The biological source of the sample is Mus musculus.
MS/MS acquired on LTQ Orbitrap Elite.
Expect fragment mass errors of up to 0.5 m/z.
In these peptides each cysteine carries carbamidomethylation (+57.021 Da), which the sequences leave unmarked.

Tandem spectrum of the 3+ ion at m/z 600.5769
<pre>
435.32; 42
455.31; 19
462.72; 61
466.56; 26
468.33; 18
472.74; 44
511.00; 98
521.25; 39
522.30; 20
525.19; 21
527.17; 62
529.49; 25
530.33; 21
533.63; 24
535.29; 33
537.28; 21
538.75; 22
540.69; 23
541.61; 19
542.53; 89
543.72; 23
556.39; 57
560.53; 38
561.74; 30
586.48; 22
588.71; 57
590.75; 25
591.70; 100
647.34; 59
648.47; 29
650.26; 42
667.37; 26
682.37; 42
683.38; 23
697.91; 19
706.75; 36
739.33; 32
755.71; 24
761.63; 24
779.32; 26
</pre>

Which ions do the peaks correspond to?
y5 (521.25), y6 (650.26), y7 (779.32), b4 (468.33), b6 (682.37), b7 (739.33), b12++ (697.91), b6 iso1 (683.38)

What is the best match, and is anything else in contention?
PKIEDVGS[+79.9663]DEEDDSGK, probability 99%

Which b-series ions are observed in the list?
b4, b6, b7 and b12.

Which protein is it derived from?
Heat shock protein HSP 90-beta (Hsp90ab1, P11499), residues 248 to 263.

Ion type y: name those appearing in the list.
y5, y6 and y7.

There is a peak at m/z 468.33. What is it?
At m/z 468.33 the ion is b4, which denotes the first 4 residues (PKIE), charge 1+.